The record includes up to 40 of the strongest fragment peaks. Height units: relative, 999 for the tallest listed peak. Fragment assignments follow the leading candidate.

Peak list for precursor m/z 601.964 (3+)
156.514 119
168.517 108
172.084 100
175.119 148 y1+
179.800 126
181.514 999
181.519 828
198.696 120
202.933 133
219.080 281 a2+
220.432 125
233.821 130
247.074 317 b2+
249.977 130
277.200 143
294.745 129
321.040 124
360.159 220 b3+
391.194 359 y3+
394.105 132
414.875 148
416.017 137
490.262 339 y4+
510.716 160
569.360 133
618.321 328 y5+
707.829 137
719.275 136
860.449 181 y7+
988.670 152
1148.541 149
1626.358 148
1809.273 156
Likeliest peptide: DMLLQDLDLEQVTDR
Confidence in the match: high
Modifications: none; Bond coverage: 7 of 14; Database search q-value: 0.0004; From protein: Uncharacterized protein (CHLRE_09g409350v5, A0A2K3DFI2); Location: 208-222; Organism: Chlamydomonas reinhardtii; Observed mass: 1802.870 Da

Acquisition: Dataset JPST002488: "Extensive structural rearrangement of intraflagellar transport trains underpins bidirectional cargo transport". The analysed material came from Chlamydomonas reinhardtii. Experimental condition: strain: CC-4422 (dhc1b-3, mt+); genotype: dhc1b-3 temperature-sensitive dynein-2 heavy chain mutant; material: cilia; treatment: 34 °C for 10 hours, in situ DSSO cross-linking; medium: Tris-acetate-phosphate (TAP); extract: DSSO cross-linked peptides, size exclusion chromatography fraction; fraction: SEC C4. The digesting enzyme was trypsin. Data were collected on Orbitrap Eclipse.